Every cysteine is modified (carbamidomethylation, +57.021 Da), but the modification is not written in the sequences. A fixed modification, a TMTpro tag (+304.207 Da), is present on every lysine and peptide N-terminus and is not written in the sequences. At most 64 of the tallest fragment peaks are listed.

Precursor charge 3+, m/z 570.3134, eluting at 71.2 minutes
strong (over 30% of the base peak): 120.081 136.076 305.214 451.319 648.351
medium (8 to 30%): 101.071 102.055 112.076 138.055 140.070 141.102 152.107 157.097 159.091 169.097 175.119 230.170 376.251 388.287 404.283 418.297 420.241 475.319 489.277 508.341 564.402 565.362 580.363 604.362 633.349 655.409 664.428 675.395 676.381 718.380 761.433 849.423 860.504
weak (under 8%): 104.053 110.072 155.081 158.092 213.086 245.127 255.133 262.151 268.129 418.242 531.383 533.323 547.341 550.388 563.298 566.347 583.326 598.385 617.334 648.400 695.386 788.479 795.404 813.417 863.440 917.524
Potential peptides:
* DIDLVMTQAGVSR (0.99)
Modifications: only the fixed ones
Formula: C66[13C]7H126N18[15N]2O24S
Error: +2.0 ppm
Explained intensity: 23%
Backbone bonds with an ion: 11 of 12
Precursor neutral mass: 1707.918 Da
Stretches of unproven order: G10-V11
Peak identities: 305.214 is intact tag, 648.351 is b3, 761.433 is b4, 175.119 is y1, 101.071 is Q immonium, 718.380 is y7, 849.423 is y8, 860.504 is b5, 489.277 is y5, 420.241 is b1, 104.053 is M immonium, 158.092 is y1-NH3, 262.151 is y2, 418.242 is y4, 533.323 is b2, 617.334 is y6, 245.127 is y2-NH3

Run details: In terms of species, the sample is from Arabidopsis thaliana. Sample details: material: seedlings; medium: MS solid medium. The proteins underwent trypsin digestion. MS2 spectra: HCD, acquired on Q Exactive HF.